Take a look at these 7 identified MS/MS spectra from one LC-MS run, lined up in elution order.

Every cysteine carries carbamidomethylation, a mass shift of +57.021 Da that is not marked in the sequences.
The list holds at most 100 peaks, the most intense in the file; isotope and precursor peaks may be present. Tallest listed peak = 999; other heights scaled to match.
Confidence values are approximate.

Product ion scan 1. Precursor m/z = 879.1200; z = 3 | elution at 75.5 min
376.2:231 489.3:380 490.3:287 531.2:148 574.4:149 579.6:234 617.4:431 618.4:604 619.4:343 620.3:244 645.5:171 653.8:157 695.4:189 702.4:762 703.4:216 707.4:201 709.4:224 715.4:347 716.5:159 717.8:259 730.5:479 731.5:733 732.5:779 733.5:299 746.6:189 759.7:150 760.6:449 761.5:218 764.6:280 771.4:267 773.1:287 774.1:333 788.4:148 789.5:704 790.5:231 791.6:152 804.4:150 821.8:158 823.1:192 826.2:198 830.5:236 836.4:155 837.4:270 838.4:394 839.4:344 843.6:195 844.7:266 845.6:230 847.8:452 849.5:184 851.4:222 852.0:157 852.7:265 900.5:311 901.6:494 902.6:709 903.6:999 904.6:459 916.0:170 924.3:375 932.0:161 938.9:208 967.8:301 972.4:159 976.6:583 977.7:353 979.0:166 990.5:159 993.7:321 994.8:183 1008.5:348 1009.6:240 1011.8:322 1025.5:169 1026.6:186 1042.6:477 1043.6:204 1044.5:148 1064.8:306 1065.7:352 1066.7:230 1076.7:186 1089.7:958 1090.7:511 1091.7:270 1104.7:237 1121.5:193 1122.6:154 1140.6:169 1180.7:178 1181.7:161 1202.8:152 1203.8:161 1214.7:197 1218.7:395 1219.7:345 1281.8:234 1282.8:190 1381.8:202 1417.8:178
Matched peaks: 574.4 = y6; 702.4 = y8 +GA; 789.5 = y9 +S; 903.6 = y10 +N; 1089.7 = y11 +W; 1218.7 = y12 +E; 938.9 = y18(2+); 760.6 = b6; 976.6 = b8 +SE; 1104.7 = b9 +K; 774.1 = b13(2+); 924.3 = b15(2+) +WN; 967.8 = b16(2+) +S; 1202.8 = b22(2+); 1076.7 = a9; 645.5 = y7 or b5; 830.5 = y16(2+) or b7-NH3; 703.4 = y8 13C; 761.5 = b6 13C; 790.5 = y9 13C; 904.6 = y10 13C; 977.7 = b8 13C; 1090.7 = y11 13C; 1219.7 = y12 13C
Possible peptides:
* VLLRYDSEKAELEWNSGATAAVGR [secure, 99%]
PTMs: none | Elemental formula: C115H183N33O38 | Precursor mass error: -0.8 ppm | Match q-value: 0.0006 | Protein: Apolipoprotein B (APOB, A0A8V0XV56) | Residues the ladder does not order: V1-D6, S7-E8, A10-L12, G17-A18, T19-V22, G23-R24

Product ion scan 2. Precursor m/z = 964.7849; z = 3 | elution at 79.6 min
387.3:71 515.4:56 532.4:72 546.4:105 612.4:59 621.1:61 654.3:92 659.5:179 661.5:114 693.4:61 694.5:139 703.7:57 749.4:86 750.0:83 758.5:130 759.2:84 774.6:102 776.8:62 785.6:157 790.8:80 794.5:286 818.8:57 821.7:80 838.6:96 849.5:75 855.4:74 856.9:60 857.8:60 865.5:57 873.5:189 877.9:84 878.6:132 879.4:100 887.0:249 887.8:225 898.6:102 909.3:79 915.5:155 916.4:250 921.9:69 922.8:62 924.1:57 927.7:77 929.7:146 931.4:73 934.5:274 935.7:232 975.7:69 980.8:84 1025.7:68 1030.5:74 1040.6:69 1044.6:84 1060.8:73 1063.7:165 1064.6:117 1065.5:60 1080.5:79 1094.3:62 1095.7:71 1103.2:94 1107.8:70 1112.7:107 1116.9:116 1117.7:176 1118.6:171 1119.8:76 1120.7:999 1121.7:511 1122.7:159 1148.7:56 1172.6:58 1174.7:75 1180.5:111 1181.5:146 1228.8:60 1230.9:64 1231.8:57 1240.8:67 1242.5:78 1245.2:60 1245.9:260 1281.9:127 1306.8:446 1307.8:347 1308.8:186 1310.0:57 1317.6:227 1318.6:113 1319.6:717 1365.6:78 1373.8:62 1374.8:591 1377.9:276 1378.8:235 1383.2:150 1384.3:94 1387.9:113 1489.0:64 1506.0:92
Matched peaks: 546.4 = y5; 659.5 = y6 +L; 774.6 = y7 +D; 934.5 = y8 +C; 1063.7 = y9 +E; 1120.7 = y10 +G; 1306.8 = y11 +W; 1377.9 = y12 +A; 1506.0 = y13 +Q; 1116.9 = y18(2+); 1245.2 = y21(2+) +GAE; 532.4 = b5; 661.5 = b6 +E; 821.7 = b7 +C; 1112.7 = b9 +KY; 1240.8 = b10 +Q; 621.1 = b10(2+); 1387.9 = b11 +F; 694.5 = b11(2+); 758.5 = b12(2+) +Q; 887.0 = b14(2+) +AW; 915.5 = b15(2+) +G; 1117.7 = b18(2+) +ECD; 1281.9 = b21(2+) +LNT; 1317.6 = b22(2+) +A; 515.4 = b5-NH3; 1095.7 = b9-NH3; 1064.6 = y9 13C; 1121.7 = y10 13C; 1307.8 = y11 13C; 1378.8 = y12 13C
Possible peptides:
* KQFGAECKYQFQAWGECDLNTALK [secure, 99%]
PTMs: only the fixed ones | Elemental formula: C128H190N34O39S2 | Precursor mass error: -1.5 ppm | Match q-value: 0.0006 | Protein: Pleiotrophin (PTN, P32760) | Residues the ladder does not order: K1-F3, G4-A5, K8-Y9, N20-T21, L23-K24

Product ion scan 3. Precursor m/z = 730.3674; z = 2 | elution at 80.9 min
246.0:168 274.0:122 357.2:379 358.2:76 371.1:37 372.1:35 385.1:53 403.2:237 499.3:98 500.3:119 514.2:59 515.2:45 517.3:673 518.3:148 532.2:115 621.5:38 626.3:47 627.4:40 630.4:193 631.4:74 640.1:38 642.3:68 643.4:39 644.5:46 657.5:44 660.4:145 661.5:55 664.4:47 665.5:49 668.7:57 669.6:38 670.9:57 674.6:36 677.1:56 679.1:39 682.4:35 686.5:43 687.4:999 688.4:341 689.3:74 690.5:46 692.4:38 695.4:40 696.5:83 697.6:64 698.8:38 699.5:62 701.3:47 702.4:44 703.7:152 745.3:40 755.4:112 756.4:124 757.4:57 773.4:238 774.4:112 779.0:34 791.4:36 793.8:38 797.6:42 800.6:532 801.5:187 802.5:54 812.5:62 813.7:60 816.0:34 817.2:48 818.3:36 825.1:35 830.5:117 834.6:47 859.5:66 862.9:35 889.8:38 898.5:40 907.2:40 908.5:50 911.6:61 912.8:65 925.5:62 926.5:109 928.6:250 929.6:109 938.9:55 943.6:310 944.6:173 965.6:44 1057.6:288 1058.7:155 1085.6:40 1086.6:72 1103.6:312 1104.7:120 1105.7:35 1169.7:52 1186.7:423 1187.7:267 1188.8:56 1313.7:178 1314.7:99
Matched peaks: 357.2 = y3 +PLK; 517.3 = y4 +C; 630.4 = y5 +L; 687.4 = y6 +G; 800.6 = y7 +L; 928.6 = y8 +Q; 1057.6 = y9 +E; 1186.7 = y10 +E; 403.2 = b3 +CLE; 532.2 = b4 +E; 660.4 = b5 +Q; 773.4 = b6 +L; 830.5 = b7 +G; 943.6 = b8 +L; 1103.6 = b9 +C; 1313.7 = b11 +PL; 499.3 = y4-H2O; 500.3 = y4-NH3; 911.6 = y8-NH3; 1169.7 = y10-NH3; 642.3 = b5-H2O; 755.4 = b6-H2O; 756.4 = b6-NH3; 812.5 = b7-H2O; 925.5 = b8-H2O; 926.5 = b8-NH3; 1085.6 = b9-H2O; 1086.6 = b9-NH3; 358.2 = y3 13C; 518.3 = y4 13C; 631.4 = y5 13C; 661.5 = b5 13C; 688.4 = y6 13C; 757.4 = b6-NH3 13C; 774.4 = b6 13C; 801.5 = y7 13C; 929.6 = y8 13C; 944.6 = b8 13C; 1058.7 = y9 13C; 1104.7 = b9 13C; 1187.7 = y10 13C; 1314.7 = b11 13C
Possible peptides:
* CLEEQLGLCPLK [secure, 99%]
PTMs: only the fixed ones | Elemental formula: C62H106N16O20S2 | Precursor mass error: -0.6 ppm | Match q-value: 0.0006 | Residues the ladder does not order: C1-L2, P10-L11

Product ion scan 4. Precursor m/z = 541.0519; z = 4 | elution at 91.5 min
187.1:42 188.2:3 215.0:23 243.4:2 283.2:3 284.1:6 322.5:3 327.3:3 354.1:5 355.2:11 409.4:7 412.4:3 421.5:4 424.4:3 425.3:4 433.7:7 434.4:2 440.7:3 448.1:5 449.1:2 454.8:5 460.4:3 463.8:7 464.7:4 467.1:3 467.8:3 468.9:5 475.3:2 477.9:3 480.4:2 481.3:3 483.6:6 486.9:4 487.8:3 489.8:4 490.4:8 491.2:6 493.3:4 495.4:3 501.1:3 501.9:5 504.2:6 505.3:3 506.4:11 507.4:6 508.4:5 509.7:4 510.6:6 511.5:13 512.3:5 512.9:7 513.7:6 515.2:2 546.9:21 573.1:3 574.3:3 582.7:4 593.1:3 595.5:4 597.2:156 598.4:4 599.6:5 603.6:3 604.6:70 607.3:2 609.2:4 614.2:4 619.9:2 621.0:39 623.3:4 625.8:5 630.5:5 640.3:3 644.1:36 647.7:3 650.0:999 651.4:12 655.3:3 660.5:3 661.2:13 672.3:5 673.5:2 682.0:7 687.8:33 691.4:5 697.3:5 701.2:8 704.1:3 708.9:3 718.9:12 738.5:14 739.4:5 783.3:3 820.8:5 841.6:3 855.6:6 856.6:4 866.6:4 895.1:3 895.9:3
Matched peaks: 546.9 = y9(2+); 604.6 = y10(2+) +D; 597.2 = y15(3+); 621.0 = y16(3+) +A; 650.0 = y17(3+) +S; 687.8 = y18(3+) +L; 215.0 = b2 +TL
Possible peptides:
* TLSAPQKDIDILKSEISFR [secure, 99%]
PTMs: none | Elemental formula: C96H161N25O31 | Precursor mass error: -0.2 ppm | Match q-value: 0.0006 | Protein: Apolipoprotein B (APOB, A0A8V0XV56) | Residues the ladder does not order: P5-I9, I11-R19

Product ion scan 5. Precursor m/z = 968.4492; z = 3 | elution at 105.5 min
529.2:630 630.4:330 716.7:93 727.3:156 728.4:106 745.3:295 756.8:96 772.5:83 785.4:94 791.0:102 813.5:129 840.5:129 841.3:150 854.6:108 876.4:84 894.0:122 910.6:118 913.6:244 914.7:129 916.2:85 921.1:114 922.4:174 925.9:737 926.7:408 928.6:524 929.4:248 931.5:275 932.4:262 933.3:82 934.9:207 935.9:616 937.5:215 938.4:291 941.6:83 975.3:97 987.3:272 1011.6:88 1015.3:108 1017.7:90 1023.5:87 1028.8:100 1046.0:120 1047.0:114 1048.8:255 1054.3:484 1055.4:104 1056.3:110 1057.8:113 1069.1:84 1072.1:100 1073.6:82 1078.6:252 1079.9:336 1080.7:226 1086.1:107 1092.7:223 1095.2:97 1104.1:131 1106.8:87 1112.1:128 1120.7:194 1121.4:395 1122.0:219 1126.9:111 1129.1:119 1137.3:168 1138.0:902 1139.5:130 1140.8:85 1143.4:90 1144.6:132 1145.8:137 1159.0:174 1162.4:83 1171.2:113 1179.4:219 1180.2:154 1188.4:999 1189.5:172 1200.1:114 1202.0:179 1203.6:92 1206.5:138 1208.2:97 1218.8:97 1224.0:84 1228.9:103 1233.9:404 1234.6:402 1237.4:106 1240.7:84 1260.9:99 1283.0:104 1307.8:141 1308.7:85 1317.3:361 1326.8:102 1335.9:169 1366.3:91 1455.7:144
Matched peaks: 529.2 = y4; 630.4 = y5 +T; 745.3 = y6 +D; 931.5 = y7 +W; 1078.6 = y8 +M[Oxidation]; 1206.5 = y9 +Q; 1046.0 = y17(2+); 813.5 = b7; 928.6 = b8 +D; 1455.7 = b13; 913.6 = b16(2+) +IEQ; 987.3 = b17(2+) +M[Oxidation]; 1079.9 = b18(2+) +W; 1138.0 = b19(2+) +D; 1188.4 = b20(2+) +T; 929.4 = b8 13C
Possible peptides:
* NICLAKLDPDSLDIEQM[Oxidation]WDTPCPR [secure, 99%]
PTMs: oxidation on M17 | Elemental formula: C123H195N33O42S3 | Precursor mass error: -1.4 ppm | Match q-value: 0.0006 | Protein: Olfactomedin-like protein 3 (OLFML3, Q25C36) | Residues the ladder does not order: N1-L7, P9-D13, I14-E15, P21-R24

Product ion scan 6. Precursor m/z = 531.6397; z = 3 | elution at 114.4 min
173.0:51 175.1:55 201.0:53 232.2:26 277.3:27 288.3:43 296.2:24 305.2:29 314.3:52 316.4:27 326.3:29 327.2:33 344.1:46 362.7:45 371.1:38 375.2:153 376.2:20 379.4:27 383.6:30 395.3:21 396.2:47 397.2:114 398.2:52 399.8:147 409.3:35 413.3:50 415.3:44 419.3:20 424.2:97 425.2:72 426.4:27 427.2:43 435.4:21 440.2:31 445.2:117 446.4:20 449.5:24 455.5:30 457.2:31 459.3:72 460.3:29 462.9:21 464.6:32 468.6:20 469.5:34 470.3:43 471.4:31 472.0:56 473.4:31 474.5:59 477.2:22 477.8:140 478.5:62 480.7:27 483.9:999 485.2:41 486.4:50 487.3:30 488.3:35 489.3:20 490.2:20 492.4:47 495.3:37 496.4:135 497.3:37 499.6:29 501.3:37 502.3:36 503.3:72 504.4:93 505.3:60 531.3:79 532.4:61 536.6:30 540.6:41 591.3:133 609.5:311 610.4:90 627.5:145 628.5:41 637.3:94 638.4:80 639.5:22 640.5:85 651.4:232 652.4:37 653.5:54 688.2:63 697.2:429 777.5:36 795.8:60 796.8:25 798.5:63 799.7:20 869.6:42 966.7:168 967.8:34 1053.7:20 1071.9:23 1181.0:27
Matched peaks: 288.3 = y2 +LR; 375.2 = y3 +S; 651.4 = y5 +EF; 798.5 = y6 +F; 399.8 = y6(2+); 435.4 = y7(2+) +A; 966.7 = y8 +P; 483.9 = y8(2+); 640.5 = y11(2+) +VTI; 697.2 = y12(2+) +I; 314.3 = b3 +TVI; 413.3 = b4 +V; 627.5 = b6 +TI; 504.4 = y4-H2O; 296.2 = b3-H2O; 395.3 = b4-H2O; 496.4 = b5-H2O; 609.5 = b6-H2O; 1053.7 = b10-H2O; 376.2 = y3 13C; 497.3 = b5-H2O 13C; 610.4 = b6-H2O 13C; 628.5 = b6 13C; 652.4 = y5 13C; 799.7 = y6 13C; 967.8 = y8 13C
Possible peptides:
* TVIVTIPAFEFSLR [secure, 99%]
PTMs: none | Elemental formula: C76H121N17O20 | Precursor mass error: -0.1 ppm | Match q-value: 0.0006 | Protein: Apolipoprotein B (APOB, A0A8V0XV56) | Residues the ladder does not order: T1-V2, T5-I6, E10-F11, L13-R14

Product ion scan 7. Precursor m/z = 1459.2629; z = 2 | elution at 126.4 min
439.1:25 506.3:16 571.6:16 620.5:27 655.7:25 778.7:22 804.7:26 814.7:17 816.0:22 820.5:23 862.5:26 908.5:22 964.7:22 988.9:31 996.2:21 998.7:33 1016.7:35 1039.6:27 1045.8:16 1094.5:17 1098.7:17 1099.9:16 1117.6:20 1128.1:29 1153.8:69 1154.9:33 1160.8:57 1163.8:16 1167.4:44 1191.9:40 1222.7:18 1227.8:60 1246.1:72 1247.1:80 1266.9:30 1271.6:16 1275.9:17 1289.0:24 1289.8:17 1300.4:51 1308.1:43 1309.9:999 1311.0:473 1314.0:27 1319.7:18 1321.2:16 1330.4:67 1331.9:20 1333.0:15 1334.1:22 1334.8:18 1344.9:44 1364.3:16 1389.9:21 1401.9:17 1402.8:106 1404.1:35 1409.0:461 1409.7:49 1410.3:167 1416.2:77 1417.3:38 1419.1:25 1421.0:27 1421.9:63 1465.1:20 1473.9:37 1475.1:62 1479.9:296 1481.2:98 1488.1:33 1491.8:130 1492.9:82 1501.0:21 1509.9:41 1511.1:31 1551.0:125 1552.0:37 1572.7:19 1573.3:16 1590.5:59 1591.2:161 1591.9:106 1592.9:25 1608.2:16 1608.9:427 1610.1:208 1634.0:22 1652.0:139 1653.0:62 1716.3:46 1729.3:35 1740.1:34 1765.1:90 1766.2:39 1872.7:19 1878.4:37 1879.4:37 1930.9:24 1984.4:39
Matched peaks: 998.7 = y8; 1309.9 = y11 +PIT; 1409.0 = y12 +V; 1479.9 = y13 +A; 1551.0 = y14 +A; 1652.0 = y15 +T; 1765.1 = y16 +L; 1191.9 = y21(2+); 1153.8 = b10; 1509.9 = b14; 1608.9 = b15 +V; 1634.0 = y15-H2O; 908.5 = b8-NH3; 1491.8 = b14-H2O; 1591.9 = b15-NH3; 1154.9 = b10 13C; 1311.0 = y11 13C; 1492.9 = b14-H2O 13C; 1511.1 = b14 13C; 1552.0 = y14 13C; 1592.9 = b15-NH3 13C; 1610.1 = b15 13C; 1653.0 = y15 13C; 1766.2 = y16 13C
Possible peptides:
* TASYLEPYDLLTAAVPITDTLYVM[Oxidation]LK [probable, 90%]
PTMs: oxidation on M24 | Elemental formula: C135H213N27O42S | Precursor mass error: +1.0 ppm | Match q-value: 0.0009 | Residues the ladder does not order: T1-L5, E6-L10, P16-T18, D19-K26

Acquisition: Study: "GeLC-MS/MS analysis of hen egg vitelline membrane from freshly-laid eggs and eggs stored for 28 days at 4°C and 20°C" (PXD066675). The sample originates from Gallus gallus. The study asks how the proteome of the hen egg vitelline membrane changes during 28 days of egg storage at 4 °C and at 20 °C. Membranes from freshly laid eggs and from stored eggs were pooled (six pools of four eggs per condition) and analysed by label-free GeLC-MS/MS in technical triplicate. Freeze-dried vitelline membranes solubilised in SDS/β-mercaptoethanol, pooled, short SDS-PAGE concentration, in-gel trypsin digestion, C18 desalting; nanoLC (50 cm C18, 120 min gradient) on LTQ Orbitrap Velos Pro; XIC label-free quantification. Conditions of this sample: strain: Lohmann Tradition laying hens; material: egg vitelline membrane; time: 0 days (freshly laid); treatment: none (freshly laid). The enzyme used for digestion was trypsin. Run on LTQ Orbitrap Velos. The fragment scans are low resolution (about ±0.5 m/z).